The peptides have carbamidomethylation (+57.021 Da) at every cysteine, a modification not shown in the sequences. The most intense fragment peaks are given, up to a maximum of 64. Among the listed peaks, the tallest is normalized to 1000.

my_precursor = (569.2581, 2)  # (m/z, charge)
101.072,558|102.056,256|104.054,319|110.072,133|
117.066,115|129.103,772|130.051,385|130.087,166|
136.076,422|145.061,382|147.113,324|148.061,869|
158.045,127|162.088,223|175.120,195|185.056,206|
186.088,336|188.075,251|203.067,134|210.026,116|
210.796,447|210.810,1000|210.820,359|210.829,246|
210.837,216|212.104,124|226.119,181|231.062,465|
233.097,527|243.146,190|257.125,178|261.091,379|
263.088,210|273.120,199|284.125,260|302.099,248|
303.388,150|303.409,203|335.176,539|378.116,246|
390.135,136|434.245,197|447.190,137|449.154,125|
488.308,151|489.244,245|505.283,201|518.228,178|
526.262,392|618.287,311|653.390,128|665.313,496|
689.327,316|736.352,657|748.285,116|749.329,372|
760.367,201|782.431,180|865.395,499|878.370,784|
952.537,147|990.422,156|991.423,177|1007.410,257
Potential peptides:
1. SGQEACAVGMK [confident]
Elemental formula: C44H76N14O17S2
Theoretical neutral mass: 1136.4954 Da
Precursor mass error: +5.5 ppm
Share of listed intensity explained: 30%
Cleavages seen: 8 of 10
Precursor neutral mass: 1136.502 Da
Peptide ends: one end was not made by the enzyme
Peak identities:
101.072,558 imm. Q|102.056,256 imm. E|104.054,319 imm. M|110.072,133 unknown|
117.066,115 a2|129.103,772 y1-H2O|130.051,385 unknown|130.087,166 y1-NH3|
136.076,422 unknown|145.061,382 b2|147.113,324 y1|148.061,869 unknown|
158.045,127 unknown|162.088,223 unknown|175.120,195 unknown|185.056,206 unknown|
186.088,336 unknown|188.075,251 unknown|203.067,134 unknown|210.026,116 unknown|
210.796,447 unknown|210.810,1000 unknown|210.820,359 unknown|210.829,246 unknown|
210.837,216 unknown|212.104,124 unknown|226.119,181 unknown|231.062,465 unknown|
233.097,527 unknown|243.146,190 unknown|257.125,178 unknown|261.091,379 unknown|
263.088,210 unknown|273.120,199 b3|284.125,260 unknown|302.099,248 unknown|
303.388,150 unknown|303.409,203 unknown|335.176,539 y3|378.116,246 unknown|
390.135,136 unknown|434.245,197 y4|447.190,137 unknown|449.154,125 unknown|
488.308,151 unknown|489.244,245 unknown|505.283,201 y5|518.228,178 unknown|
526.262,392 unknown|618.287,311 unknown|653.390,128 unknown|665.313,496 y6|
689.327,316 unknown|736.352,657 y7|748.285,116 unknown|749.329,372 unknown|
760.367,201 unknown|782.431,180 unknown|865.395,499 y8|878.370,784 unknown|
952.537,147 unknown|990.422,156 unknown|991.423,177 unknown|1007.410,257 unknown

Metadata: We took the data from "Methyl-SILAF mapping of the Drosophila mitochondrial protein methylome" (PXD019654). The sample was obtained from Drosophila melanogaster. The peptides result from digestion with trypsin. Precursor fragmentation: HCD.